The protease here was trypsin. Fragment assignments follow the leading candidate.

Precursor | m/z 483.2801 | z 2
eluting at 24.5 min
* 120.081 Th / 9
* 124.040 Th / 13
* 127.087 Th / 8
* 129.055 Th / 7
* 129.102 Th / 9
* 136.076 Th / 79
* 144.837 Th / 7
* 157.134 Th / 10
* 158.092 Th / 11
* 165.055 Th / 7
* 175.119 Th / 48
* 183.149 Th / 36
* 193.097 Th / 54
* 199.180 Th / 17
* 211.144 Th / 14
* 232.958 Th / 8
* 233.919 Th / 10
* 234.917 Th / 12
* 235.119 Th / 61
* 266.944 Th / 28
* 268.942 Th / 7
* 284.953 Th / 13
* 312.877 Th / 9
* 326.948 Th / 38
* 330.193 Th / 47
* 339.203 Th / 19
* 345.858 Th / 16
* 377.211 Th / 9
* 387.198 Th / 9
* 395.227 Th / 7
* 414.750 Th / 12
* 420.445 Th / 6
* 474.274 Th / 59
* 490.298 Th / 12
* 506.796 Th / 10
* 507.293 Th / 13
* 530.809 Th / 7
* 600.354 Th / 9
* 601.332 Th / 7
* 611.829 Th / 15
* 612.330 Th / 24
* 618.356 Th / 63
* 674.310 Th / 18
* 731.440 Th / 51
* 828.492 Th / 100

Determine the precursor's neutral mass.
A neutral mass of 964.546 Da follows from (m/z − 1.00728) × 2.

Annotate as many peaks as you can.
158.09 (y1-NH3) | 175.12 (y1) | 183.15 (internal PL-CO) | 211.14 (internal PL) | 235.12 (b2) | 330.19 (b3-H2O) | 339.20 (internal PLQ) | 377.21 (y3) | 414.75 (y7^2) | 474.27 (prec-H2O^2) | 490.30 (y4) | 601.33 (y5-NH3) | 618.36 (y5) | 731.44 (y6) | 828.49 (y7)

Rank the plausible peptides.
HPLQLTTR
Probability: 0.99

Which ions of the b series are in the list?
b2.

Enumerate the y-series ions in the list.
y1, y3, y4, y5, y6 and y7.

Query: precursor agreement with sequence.
theoretical_mz=483.2800; error=+0.2 ppm.